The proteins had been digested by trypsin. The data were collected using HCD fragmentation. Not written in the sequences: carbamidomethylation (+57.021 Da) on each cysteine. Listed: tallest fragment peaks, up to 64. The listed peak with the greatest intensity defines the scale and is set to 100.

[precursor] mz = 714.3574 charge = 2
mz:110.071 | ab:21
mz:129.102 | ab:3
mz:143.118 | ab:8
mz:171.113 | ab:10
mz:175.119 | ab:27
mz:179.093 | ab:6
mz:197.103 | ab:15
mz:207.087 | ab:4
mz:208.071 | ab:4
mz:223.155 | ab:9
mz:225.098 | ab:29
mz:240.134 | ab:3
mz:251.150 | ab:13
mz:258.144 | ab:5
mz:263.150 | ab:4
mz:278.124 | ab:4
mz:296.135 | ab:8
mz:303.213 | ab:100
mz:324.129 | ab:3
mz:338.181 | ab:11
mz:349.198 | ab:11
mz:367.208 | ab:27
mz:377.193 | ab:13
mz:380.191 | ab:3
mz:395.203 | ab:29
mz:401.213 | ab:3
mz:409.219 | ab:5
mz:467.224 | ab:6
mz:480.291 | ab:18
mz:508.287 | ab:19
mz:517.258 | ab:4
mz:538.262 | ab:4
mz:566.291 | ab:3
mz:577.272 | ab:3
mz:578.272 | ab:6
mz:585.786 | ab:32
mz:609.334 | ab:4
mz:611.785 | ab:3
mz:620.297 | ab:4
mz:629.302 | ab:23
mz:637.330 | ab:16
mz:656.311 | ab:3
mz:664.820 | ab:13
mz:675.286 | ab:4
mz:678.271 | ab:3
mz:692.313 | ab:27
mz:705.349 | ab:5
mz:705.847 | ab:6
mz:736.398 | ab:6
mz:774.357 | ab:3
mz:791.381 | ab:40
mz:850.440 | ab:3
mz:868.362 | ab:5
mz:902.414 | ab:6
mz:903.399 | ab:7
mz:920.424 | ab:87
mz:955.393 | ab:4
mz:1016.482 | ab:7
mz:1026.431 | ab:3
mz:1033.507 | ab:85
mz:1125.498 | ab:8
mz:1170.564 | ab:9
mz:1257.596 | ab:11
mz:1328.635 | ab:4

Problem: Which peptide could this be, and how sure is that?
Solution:
1. VASHLEVNCDKR (prob. 0.99)

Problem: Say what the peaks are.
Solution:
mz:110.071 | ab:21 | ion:immonium H
mz:129.102 | ab:3 | ion:n/a
mz:143.118 | ab:8 | ion:a(2)
mz:171.113 | ab:10 | ion:b(2)
mz:175.119 | ab:27 | ion:y(1)
mz:179.093 | ab:6 | ion:n/a
mz:197.103 | ab:15 | ion:int(SH-CO)
mz:207.087 | ab:4 | ion:int(SH-H2O)
mz:208.071 | ab:4 | ion:n/a
mz:223.155 | ab:9 | ion:int(HL-CO)
mz:225.098 | ab:29 | ion:int(SH)
mz:240.134 | ab:3 | ion:b(3)-H2O
mz:251.150 | ab:13 | ion:int(HL)
mz:258.144 | ab:5 | ion:b(3)
mz:263.150 | ab:4 | ion:n/a
mz:278.124 | ab:4 | ion:int(ASH-H2O)
mz:296.135 | ab:8 | ion:int(ASH)
mz:303.213 | ab:100 | ion:y(2)
mz:324.129 | ab:3 | ion:n/a
mz:338.181 | ab:11 | ion:int(SHL)
mz:349.198 | ab:11 | ion:n/a
mz:367.208 | ab:27 | ion:a(4)
mz:377.193 | ab:13 | ion:b(4)-H2O
mz:380.191 | ab:3 | ion:int(HLE)
mz:395.203 | ab:29 | ion:b(4)
mz:401.213 | ab:3 | ion:y(3)-NH3
mz:409.219 | ab:5 | ion:int(ASHL)
mz:467.224 | ab:6 | ion:int(SHLE)
mz:480.291 | ab:18 | ion:a(5)
mz:508.287 | ab:19 | ion:b(5)
mz:517.258 | ab:4 | ion:y(8)^2
mz:538.262 | ab:4 | ion:n/a
mz:566.291 | ab:3 | ion:n/a
mz:577.272 | ab:3 | ion:y(9)-NH3^2
mz:578.272 | ab:6 | ion:y(4)
mz:585.786 | ab:32 | ion:y(9)^2
mz:609.334 | ab:4 | ion:a(6)
mz:611.785 | ab:3 | ion:n/a
mz:620.297 | ab:4 | ion:y(10)-H2O^2
mz:629.302 | ab:23 | ion:y(10)^2
mz:637.330 | ab:16 | ion:b(6)
mz:656.311 | ab:3 | ion:y(11)-NH3^2
mz:664.820 | ab:13 | ion:y(11)^2
mz:675.286 | ab:4 | ion:y(5)-NH3
mz:678.271 | ab:3 | ion:n/a
mz:692.313 | ab:27 | ion:y(5)
mz:705.349 | ab:5 | ion:parent-H2O^2
mz:705.847 | ab:6 | ion:parent-NH3^2
mz:736.398 | ab:6 | ion:b(7)
mz:774.357 | ab:3 | ion:y(6)-NH3
mz:791.381 | ab:40 | ion:y(6)
mz:850.440 | ab:3 | ion:b(8)
mz:868.362 | ab:5 | ion:n/a
mz:902.414 | ab:6 | ion:y(7)-H2O
mz:903.399 | ab:7 | ion:y(7)-NH3
mz:920.424 | ab:87 | ion:y(7)
mz:955.393 | ab:4 | ion:n/a
mz:1016.482 | ab:7 | ion:y(8)-NH3
mz:1026.431 | ab:3 | ion:n/a
mz:1033.507 | ab:85 | ion:y(8)
mz:1125.498 | ab:8 | ion:b(10)
mz:1170.564 | ab:9 | ion:y(9)
mz:1257.596 | ab:11 | ion:y(10)
mz:1328.635 | ab:4 | ion:y(11)

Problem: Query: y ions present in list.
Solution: y1, y2, y4, y5, y6, y7, y8, y9, y10 and y11.